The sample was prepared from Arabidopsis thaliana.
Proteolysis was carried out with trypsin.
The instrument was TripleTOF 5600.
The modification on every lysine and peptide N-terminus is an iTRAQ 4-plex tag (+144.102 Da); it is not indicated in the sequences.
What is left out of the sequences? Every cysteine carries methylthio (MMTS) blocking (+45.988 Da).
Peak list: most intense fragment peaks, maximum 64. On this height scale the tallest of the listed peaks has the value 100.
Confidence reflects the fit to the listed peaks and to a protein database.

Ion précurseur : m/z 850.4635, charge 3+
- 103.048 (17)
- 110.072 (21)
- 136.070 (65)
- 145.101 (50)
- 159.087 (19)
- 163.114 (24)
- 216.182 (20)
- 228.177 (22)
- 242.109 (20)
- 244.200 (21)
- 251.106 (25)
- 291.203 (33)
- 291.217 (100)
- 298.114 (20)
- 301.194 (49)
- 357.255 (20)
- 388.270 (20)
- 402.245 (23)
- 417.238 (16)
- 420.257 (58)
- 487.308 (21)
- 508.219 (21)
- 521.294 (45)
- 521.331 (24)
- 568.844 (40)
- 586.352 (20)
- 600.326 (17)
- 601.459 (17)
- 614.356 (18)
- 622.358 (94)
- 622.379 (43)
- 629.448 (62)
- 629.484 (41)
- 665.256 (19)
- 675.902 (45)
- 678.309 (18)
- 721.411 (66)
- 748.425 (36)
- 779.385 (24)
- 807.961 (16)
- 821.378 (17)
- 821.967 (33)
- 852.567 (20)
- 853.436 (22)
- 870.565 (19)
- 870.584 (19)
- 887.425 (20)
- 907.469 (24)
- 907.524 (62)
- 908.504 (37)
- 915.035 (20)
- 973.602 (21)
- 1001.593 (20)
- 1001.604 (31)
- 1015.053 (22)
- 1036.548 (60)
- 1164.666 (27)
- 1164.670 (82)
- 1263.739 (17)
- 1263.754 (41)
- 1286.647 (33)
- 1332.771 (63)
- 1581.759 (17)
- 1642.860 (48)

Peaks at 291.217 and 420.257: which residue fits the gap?
They sit 129.040 apart, and that matches glutamate (E) (residue mass 129.043).

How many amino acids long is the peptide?
The peptide has 18 residues.

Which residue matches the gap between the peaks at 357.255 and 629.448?
Observed 272.193, residue mass 272.197, matched to lysine (K) with an iTRAQ 4-plex tag.

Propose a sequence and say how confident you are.
VLKPGSMYVSYEWVTTEK [high, 99%]

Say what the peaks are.
291.217 [y1]; 622.358 [y4]; 1164.670 [b8]; 721.411 [y5]; 1332.771 [b10-H2O]; 629.448 [b3]; 1036.548 [y7]; 420.257 [y2]; 1642.860 [b12]; 675.902 [b10²⁺]; 748.425 [b11-H2O²⁺]; 1286.647 [y9]; 1001.604 [b7]; 402.245 [y2-H2O]; 1015.053 [b15²⁺]; 216.182 [a1]; 357.255 [b2]; 852.567 [b6-H2O]; 870.565 [b6]; 601.459 [a3]; 1263.739 [b9]